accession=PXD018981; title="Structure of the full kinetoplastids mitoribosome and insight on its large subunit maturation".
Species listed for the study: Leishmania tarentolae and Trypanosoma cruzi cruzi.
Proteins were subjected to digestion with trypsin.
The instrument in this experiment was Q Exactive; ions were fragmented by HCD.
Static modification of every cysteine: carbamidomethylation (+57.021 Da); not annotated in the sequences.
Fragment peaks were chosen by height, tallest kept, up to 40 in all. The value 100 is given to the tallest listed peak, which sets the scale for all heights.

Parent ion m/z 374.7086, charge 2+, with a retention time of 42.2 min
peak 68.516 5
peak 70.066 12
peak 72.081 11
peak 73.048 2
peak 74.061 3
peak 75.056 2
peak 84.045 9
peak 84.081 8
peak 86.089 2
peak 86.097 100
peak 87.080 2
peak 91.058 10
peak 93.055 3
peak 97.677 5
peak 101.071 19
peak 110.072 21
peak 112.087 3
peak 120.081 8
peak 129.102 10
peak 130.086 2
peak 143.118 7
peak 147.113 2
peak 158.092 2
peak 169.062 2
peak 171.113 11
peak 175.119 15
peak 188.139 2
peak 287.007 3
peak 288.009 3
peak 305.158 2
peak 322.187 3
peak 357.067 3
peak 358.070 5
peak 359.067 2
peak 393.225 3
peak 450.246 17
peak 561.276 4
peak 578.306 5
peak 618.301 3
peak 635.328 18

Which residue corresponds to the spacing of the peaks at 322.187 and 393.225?
Taking the difference yields 71.038, in agreement with alanine (A), residue mass 71.037.

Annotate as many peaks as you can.
86.097 -> Imm-L/I, 101.071 -> Imm-Q, 635.328 -> y6, 450.246 -> y4, 175.119 -> y1, 171.113 -> b2, 84.045 -> Imm-Q-NH3, 120.081 -> Imm-F, 143.118 -> a2, 578.306 -> y5, 561.276 -> y5-NH3, 322.187 -> y2, 112.087 -> Imm-R-NH3, 618.301 -> y6-NH3, 393.225 -> y3, 158.092 -> y1-NH3, 305.158 -> y2-NH3

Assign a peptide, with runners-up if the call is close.
LGQGAFR (0.99)